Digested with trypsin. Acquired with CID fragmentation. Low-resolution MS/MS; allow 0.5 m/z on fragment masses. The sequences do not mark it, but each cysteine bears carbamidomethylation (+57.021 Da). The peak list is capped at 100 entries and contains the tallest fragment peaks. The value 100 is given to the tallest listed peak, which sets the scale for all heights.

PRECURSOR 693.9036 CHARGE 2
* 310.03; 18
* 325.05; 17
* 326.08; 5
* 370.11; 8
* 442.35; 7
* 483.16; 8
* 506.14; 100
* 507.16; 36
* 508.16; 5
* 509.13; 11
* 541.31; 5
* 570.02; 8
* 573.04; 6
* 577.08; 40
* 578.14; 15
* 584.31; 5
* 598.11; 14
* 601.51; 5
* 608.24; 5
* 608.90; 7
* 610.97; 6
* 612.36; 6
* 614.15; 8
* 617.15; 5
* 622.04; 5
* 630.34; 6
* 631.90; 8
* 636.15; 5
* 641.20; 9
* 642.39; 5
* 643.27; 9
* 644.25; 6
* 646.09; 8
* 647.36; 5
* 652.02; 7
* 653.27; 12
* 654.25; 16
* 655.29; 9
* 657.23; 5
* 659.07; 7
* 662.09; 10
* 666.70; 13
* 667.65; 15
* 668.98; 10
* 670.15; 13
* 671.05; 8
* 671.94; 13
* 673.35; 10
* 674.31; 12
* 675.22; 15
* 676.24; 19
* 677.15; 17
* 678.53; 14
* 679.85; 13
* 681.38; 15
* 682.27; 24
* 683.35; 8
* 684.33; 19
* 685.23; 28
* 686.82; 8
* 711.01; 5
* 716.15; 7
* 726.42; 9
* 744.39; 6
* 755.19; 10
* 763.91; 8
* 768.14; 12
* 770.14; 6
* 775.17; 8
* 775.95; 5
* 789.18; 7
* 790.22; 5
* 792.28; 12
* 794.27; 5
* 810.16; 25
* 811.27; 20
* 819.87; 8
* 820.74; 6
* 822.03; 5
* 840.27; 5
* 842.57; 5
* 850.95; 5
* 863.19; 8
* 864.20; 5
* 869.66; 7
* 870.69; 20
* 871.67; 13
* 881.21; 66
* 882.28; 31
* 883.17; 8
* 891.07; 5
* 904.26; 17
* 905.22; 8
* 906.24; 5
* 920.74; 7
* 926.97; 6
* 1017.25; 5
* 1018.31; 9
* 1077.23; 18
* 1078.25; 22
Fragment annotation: 310.03 -> y2 +KY, 506.14 -> y4 +PV, 577.08 -> y5 +A, 789.18 -> y7 +VL, 904.26 -> y8 +D, 509.13 -> y9^2+ +L, 370.11 -> b4, 483.16 -> b5 +L, 598.11 -> b6 +D, 810.16 -> b8 +VL, 881.21 -> b9 +A, 1077.23 -> b11 +PV, 792.28 -> b8-H2O, 863.19 -> b9-H2O, 507.16 -> y4 13C, 578.14 -> y5 13C, 882.28 -> b9 13C, 905.22 -> y8 13C
What it could be:
* LGAQLDVLAPVKY (prob. 99%)
Modifications: none; Precursor error: +0.6 ppm; Matched intensity: 37%; Backbone bonds with an ion: 6 of 12; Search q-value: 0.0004; Stretches of unproven order: L1-Q4, V7-L8, P10-V11, K12-Y13